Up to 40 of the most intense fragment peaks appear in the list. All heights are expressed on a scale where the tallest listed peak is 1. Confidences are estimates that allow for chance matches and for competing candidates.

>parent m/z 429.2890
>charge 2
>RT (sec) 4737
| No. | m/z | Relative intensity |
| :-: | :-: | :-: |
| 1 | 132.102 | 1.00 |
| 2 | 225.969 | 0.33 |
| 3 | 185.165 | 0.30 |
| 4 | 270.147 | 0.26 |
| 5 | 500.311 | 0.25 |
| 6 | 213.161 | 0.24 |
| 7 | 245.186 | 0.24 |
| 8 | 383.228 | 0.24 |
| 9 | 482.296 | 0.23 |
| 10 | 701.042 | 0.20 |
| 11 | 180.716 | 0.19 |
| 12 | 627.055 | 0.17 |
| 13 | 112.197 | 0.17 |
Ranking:
- VLSTVLLL (0.99)
Mods: none; Molecular formula: C41H76N8O11; Precursor error: +0.1 ppm; Matched intensity: 65%; Backbone bonds with an ion: 4 of 7; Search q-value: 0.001; Order not fixed by the main ion series: V1-L2, S3-V5
Interpreted peaks:
132.102,y1
245.186,y2
213.161,b2
500.311,b5
383.228,b4-H2O
482.296,b5-H2O
185.165,a2

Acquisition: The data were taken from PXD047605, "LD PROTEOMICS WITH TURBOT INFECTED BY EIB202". Sample origin: Scophthalmus maximus. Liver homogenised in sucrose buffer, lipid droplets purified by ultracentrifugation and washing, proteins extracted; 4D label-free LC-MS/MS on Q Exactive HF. Sample conditions: material: liver lipid droplets; time: 48 hours post-injection; treatment: PBS injection (control). Digestion of the proteins employed trypsin. Instrument: Q Exactive HF; fragmentation: HCD.